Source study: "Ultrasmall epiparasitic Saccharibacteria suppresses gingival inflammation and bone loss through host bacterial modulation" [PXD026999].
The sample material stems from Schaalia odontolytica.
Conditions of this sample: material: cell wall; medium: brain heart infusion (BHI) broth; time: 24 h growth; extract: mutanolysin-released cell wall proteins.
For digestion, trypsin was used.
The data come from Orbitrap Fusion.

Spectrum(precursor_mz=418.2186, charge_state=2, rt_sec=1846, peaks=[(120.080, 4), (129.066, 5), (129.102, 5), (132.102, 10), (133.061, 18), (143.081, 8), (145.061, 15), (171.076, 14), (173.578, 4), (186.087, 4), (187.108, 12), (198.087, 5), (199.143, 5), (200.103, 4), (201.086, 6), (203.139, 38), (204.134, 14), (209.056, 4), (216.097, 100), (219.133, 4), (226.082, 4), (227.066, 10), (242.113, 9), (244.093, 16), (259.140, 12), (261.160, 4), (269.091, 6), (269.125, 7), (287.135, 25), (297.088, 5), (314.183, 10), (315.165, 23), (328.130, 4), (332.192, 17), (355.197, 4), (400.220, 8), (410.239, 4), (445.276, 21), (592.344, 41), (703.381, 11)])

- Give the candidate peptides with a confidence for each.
  DQFLQGK [strong, 95%]

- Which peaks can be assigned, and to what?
  y2 204.134, y3 332.192, y4 445.276, y5 592.344, b2 244.093, y1-H2O 129.102, y2-NH3 187.108, y3-H2O 314.183, y3-NH3 315.165, y6-NH3 703.381, b2-H2O 226.082, b2-NH3 227.066, a2 216.097, int. QG 186.087, int. FL 261.160, imm(F) 120.080

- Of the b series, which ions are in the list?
  b2.

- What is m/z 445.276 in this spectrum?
  Peak m/z 445.276 -> y4: the last 4 residues (LQGK), charge 1+.